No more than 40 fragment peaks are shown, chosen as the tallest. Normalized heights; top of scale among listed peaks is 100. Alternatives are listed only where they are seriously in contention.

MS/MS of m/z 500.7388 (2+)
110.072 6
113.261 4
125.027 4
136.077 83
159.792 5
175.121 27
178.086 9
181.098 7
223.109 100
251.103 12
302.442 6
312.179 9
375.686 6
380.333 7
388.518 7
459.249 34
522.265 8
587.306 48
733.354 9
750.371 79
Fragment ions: 110.072 is H immonium | 136.077 is Y immonium | 175.121 is y1 | 223.109 is a2 | 251.103 is b2 | 312.179 is y2 | 375.686 is y5^2 | 459.249 is y3 | 587.306 is y4 | 750.371 is y5
Best candidate: SYYQFHR (99%)
Mods: none; Elemental formula: C47H61N13O12; Error: +6.8 ppm; Backbone bonds with an ion: 5 of 6; Protein: Sulfotransferase 4A1 (SULT4A1, Q9BR01); Precursor neutral mass: 999.463 Da; Residues whose order the peaks leave open: S1-Y2

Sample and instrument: The biological material was derived from Homo sapiens. Fragmented using HCD.